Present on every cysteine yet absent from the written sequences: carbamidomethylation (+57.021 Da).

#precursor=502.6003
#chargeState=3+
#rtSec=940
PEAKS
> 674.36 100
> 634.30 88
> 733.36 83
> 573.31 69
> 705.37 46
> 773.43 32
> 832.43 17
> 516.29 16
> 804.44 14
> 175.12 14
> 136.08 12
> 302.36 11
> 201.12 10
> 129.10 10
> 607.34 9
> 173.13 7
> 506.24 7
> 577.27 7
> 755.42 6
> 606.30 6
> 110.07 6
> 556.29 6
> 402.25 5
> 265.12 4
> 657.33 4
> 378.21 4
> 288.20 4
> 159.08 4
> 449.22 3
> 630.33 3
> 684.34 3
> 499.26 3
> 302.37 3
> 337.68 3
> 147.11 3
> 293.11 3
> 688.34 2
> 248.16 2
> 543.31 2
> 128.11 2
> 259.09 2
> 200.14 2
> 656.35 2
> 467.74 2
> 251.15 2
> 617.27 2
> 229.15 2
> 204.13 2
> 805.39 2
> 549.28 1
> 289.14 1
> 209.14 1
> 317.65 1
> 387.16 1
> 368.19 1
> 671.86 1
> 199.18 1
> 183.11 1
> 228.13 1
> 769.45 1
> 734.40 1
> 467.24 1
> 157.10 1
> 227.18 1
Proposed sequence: RYEGAGVVTGNNLR
Match confidence: 50%
Not ruled out: RYEGAGVVTGNNIR 50%
I/L variants: identical fragment masses.
Precursor neutral mass: 1504.779 Da
Labelled peaks (top candidate): 129.10 is GV-CO internal, 136.08 is imm(Y), 157.10 is GV internal, 159.08 is TG internal, 173.13 is VT-CO internal, 175.12 is y1, 183.11 is VT-H2O internal, 200.14 is NL-CO internal, 201.12 is VT internal, 228.13 is NL internal, 265.12 is YE-CO internal, 288.20 is y2, 289.14 is b5^2, 293.11 is YE internal, 317.65 is b6^2, 337.68 is y6^2, 378.21 is y7-H2O^2, 387.16 is TGNN internal, 402.25 is y3, 449.22 is b3, 467.24 is b9^2, 499.26 is y4-NH3, 506.24 is b4, 516.29 is y4, 549.28 is a5, 556.29 is y5-NH3, 573.31 is y5, 577.27 is b5, 606.30 is a6, 617.27 is b6-NH3, 634.30 is b6, 656.35 is y6-H2O, 657.33 is y6-NH3, 674.36 is y6, 705.37 is a7, 733.36 is b7, 755.42 is y7-H2O, 773.43 is y7, 804.44 is a8, 832.43 is b8

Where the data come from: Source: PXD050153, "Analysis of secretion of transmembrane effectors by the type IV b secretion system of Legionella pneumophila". The sample originates from Legionella pneumophila. Digest: trypsin. MS instrument: Q Exactive | fragmentation: HCD.